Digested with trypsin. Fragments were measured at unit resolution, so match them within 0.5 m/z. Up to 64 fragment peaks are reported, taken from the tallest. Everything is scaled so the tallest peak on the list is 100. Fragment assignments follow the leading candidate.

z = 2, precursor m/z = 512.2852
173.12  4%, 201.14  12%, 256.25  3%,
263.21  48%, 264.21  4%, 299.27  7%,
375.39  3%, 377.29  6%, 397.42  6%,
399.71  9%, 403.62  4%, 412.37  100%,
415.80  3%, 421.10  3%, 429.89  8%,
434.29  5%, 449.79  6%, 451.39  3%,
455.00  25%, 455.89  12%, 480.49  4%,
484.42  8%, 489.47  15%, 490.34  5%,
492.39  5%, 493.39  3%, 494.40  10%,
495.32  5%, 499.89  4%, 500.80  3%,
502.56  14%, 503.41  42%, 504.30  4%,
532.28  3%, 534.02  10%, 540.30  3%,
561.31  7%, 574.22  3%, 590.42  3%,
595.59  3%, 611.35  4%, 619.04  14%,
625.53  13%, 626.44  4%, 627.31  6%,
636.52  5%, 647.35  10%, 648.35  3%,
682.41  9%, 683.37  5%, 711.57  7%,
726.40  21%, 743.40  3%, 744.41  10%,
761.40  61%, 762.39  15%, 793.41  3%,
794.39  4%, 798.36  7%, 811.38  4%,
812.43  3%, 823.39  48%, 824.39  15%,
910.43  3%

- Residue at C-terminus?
  Phenylalanine, symbol F.

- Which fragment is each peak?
  263.21: y2+ +PF
377.29: y3+ +N
627.31: y5+ +HL
726.40: y6+ +V
823.39: y7+ +P
412.37: y7++
910.43: y8+ +S
201.14: b2+ +LS
647.35: b6+
761.40: b7+ +N
429.89: b8++ +P
743.40: b7-H2O+
744.41: b7-NH3+
173.12: a2+
503.41: precursor-H2O++
648.35: b6+ 13C
762.39: b7+ 13C
824.39: y7+ 13C

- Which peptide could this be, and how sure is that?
  LSPVHLNPF
Certainty: 0.99

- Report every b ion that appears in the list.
  b2, b6, b7 and b8.

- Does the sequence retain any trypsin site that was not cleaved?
  None.

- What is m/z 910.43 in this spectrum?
  m/z 910.43 is due to y8+, that is, the last 8 residues (SPVHLNPF), charge 1+.